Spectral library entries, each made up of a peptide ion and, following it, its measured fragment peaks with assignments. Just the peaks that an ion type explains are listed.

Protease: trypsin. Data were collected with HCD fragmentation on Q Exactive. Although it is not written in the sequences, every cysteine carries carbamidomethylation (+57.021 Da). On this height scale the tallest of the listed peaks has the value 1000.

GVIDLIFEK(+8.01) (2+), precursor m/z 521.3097
[102.055,47] "imm(E)"
[120.081,444] "imm(F)"
[129.103,1000] "a2"
[137.117,196] "y1-H2O"
[155.127,252] "y1"
[157.097,272] "b2"
[199.181,113] "int LI-CO"
[201.124,200] "int ID-CO"
[227.175,36] "int LI"
[229.119,268] "int ID"
[266.160,112] "y2-H2O"
[284.170,108] "y2"
[342.203,288] "int IDL"
[431.241,273] "y3"
[544.324,103] "y4"
[657.401,155] "y5"
[772.438,308] "y6"
[885.512,143] "y7"
Confidence: confident, 99%

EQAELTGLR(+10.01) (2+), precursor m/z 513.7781
[102.056,493] "a1"
[173.092,149] "int AE-CO"
[185.127,453] "y1"
[201.087,167] "int AE"
[240.099,808] "b2-H2O"
[311.136,403] "b3-H2O"
[355.233,350] "y3"
[440.182,112] "b4-H2O"
[456.282,683] "y4"
[569.366,634] "y5"
[698.406,338] "y6"
[769.448,1000] "y7"
Confidence: confident, 99%

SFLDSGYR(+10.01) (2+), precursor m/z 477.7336
[120.081,692] "imm(F)"
[136.076,415] "imm(Y)"
[185.128,288] "y1"
[207.113,1000] "a2"
[235.108,247] "b2"
[492.245,379] "y4"
[607.271,261] "b6"
[720.356,403] "y6"
Confidence: fairly confident, 95%